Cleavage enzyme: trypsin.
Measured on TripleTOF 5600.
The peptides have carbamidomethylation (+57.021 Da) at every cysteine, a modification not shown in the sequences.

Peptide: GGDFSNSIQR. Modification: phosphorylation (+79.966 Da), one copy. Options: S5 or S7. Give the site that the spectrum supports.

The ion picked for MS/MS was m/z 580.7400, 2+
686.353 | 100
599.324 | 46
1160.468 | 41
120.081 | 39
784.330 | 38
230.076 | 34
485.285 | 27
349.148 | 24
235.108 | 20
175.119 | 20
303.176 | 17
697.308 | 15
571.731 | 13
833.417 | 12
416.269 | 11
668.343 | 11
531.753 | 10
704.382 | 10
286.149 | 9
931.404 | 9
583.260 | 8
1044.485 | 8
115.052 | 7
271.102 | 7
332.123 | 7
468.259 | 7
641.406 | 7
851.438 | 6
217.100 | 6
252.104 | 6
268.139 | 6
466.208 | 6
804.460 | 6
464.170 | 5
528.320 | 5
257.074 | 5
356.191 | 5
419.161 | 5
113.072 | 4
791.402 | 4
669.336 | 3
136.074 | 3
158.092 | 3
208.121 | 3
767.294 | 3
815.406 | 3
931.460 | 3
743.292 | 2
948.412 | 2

The modification is assigned to S7: GGDFSNS[Phospho]IQR. ion(s): y5^2 at 349.148, y4 at 583.260 and y5 at 697.308 | fits: S7 | does not fit: S5.

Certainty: 0.99
Fragment annotation: b2 at 115.052 | imm. F at 120.081 | y1-17 at 158.092 | y1 at 175.119 | b3 at 230.076 | FS internal at 235.108 | y2-17 at 286.149 | y2 at 303.176 | y5^2 at 349.148 | y3 at 416.269 | b5 at 464.170 | y7^2 at 466.208 | y4-98 at 485.285 | precursor-98^2 at 531.753 | precursor-18^2 at 571.731 | y4 at 583.260 | y5-98 at 599.324 | y6-98 at 686.353 | y5 at 697.308 | y6-17 at 767.294 | y6 at 784.330 | y7-98 at 833.417 | y7 at 931.404 | precursor at 1160.468